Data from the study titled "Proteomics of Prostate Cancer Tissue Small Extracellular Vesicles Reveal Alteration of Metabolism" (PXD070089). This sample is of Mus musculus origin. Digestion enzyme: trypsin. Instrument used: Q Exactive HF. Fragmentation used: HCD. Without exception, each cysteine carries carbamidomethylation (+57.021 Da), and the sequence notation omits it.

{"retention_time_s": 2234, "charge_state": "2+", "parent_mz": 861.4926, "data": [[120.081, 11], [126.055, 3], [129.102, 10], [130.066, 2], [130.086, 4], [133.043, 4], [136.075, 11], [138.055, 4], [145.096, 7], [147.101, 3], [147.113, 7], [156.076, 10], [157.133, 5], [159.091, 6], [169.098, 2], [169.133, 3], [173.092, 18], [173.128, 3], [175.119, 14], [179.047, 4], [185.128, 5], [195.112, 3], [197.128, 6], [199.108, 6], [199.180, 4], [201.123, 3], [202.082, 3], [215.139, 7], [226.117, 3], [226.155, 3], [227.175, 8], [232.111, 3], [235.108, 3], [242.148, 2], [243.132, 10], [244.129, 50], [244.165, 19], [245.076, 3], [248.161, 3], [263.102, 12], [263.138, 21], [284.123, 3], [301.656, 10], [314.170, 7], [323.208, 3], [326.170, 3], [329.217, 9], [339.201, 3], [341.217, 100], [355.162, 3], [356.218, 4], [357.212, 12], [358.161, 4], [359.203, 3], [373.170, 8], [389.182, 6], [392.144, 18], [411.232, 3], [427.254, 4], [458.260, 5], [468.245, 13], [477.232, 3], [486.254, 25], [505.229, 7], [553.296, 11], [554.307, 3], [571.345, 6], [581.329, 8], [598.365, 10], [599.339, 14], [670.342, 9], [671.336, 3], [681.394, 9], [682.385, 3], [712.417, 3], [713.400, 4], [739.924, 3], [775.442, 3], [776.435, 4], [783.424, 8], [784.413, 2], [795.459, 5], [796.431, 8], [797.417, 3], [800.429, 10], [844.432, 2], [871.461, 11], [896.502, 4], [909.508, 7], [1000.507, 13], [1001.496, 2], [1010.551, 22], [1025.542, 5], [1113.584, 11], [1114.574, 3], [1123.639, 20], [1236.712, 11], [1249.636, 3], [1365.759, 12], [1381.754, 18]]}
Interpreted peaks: 147.113: y_1 +K, 244.165: y_2 +P, 341.217: y_3 +P, 553.296: y_5 +PD, 681.394: y_6 +K, 909.508: y_8 +LD, 1010.551: y_9 +T, 1123.639: y_10 +I, 1236.712: y_11 +I, 1365.759: y_12 +E, 739.924: y_13^2+ +I, 775.442: y_14^2+ +A, 173.092: b_2 +TA, 244.129: b_3 +A, 357.212: b_4 +I, 486.254: b_5 +E, 599.339: b_6 +I, 712.417: b_7 +I, 1381.754: b_13, 129.102: y_1-H2O, 130.086: y_1-NH3, 226.155: y_2-H2O, 323.208: y_3-H2O, 226.117: b_3-H2O, 339.201: b_4-H2O, 468.245: b_5-H2O, 581.329: b_6-H2O, 795.459: b_8-H2O, 145.096: a_2, 329.217: a_4, 458.260: a_5, 571.345: a_6, 157.133: int AI-CO, 185.128: int AI, 195.112: int PP, 197.128: int IT-H2O, 199.180: int II-CO, 215.139: int IT, 227.175: int II, 243.132: int IE, 314.170: int AIE, 356.218: int IEI, 427.254: int AIEI
Assignment: TAAIEIITLDKPDPPK, firm, 99%
Backbone bonds with an ion: 12 of 15; Stretches of unproven order: T1-A2, L9-D10, P12-D13